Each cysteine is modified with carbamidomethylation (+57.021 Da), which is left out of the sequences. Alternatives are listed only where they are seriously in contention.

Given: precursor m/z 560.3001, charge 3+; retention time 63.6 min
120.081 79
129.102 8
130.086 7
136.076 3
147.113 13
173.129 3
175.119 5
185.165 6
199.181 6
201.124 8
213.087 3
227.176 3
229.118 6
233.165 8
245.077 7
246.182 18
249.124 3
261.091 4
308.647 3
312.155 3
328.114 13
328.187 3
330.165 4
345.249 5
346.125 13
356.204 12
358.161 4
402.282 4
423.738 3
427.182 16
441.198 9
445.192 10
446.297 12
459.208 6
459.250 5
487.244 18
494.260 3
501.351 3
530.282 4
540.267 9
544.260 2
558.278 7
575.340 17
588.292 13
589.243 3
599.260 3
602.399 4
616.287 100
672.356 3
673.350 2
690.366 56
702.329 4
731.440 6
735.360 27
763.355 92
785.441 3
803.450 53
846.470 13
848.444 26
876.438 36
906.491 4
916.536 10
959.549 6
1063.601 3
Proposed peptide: RQAMEFLLDETVVK
Match confidence: 99%
Other candidates: none close
Mods: none
Chemical formula: C74H123N19O23S
Precursor error: +1.5 ppm
Matched intensity: 85%
Backbone bonds with an ion: 11 of 13
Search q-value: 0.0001
Source protein: Large ribosomal subunit protein bL17 (rplQ, A0A857DG31)
Position in protein: 60-73
Species: Dehalobacter restrictus
Residues the ladder does not order: R1-A3
Labelled peaks:
147.113	y1
246.182	y2
345.249	y3
173.129	y3++
446.297	y4
575.340	y5
690.366	y6
803.450	y7
916.536	y8
1063.601	y9
356.204	b3
487.244	b4
616.287	b5
308.647	b5++
763.355	b6
876.438	b7
129.102	y1-H2O
130.086	y1-NH3
672.356	y6-H2O
785.441	y7-H2O
599.260	b5-NH3
544.260	b9-NH3++
459.250	a4
588.292	a5
735.360	a6
848.444	a7
199.181	int(LL-CO)
201.124	int(TV)
227.176	int(LL)
229.118	int(LD)
245.077	int(DE)
261.091	int(ME)
312.155	int(ETV-H2O)
328.114	int(DET-H2O)
330.165	int(ETV)
346.125	int(DET)
358.161	int(LDE)
445.192	int(DETV)
459.208	int(LDET)
120.081	F immonium

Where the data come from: Species of origin: Dehalobacter restrictus. The proteins had been digested by trypsin. Measured on Orbitrap Exploris 480 (HCD).